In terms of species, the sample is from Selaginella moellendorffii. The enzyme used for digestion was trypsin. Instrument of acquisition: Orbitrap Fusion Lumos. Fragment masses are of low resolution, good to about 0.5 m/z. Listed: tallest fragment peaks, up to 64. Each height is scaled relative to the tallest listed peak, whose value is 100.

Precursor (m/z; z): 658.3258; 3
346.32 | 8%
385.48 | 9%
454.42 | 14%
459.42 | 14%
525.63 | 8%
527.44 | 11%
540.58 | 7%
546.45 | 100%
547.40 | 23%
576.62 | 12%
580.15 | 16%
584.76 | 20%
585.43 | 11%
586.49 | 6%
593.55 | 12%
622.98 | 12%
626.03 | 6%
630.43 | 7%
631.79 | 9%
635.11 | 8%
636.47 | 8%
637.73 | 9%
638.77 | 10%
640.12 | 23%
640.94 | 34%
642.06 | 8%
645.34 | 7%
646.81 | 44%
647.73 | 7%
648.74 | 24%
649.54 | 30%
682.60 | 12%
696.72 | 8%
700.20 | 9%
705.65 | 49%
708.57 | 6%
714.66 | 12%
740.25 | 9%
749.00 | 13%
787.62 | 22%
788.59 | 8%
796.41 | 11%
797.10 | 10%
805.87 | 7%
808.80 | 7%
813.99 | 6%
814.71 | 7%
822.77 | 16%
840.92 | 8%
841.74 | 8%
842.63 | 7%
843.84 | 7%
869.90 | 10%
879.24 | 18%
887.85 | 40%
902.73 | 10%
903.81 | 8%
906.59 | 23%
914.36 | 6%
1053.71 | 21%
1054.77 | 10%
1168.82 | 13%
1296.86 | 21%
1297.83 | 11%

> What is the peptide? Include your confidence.
ESIDLHDNFDQISLAQK 99%

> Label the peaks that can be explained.
346.32,y3
459.42,y4
525.63,y9^2+
527.44,b9-18^2+
546.45,y5
547.40,y5 M+1
640.12,y11^2+
705.65,b12-18^2+
708.57,y12^2+
714.66,b12^2+
749.00,b13-18^2+
787.62,y7
788.59,y7 M+1
814.71,b14^2+
822.77,y14^2+
879.24,y15^2+
902.73,y8

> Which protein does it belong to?
Clathrin heavy chain (SELMODRAFT_149750, D8RTG1), residues 1496 to 1512; the same sequence is also encoded elsewhere (other genes: 1).

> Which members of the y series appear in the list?
y3, y4, y5, y7, y8, y9, y11, y12, y14 and y15.

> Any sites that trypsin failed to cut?
None.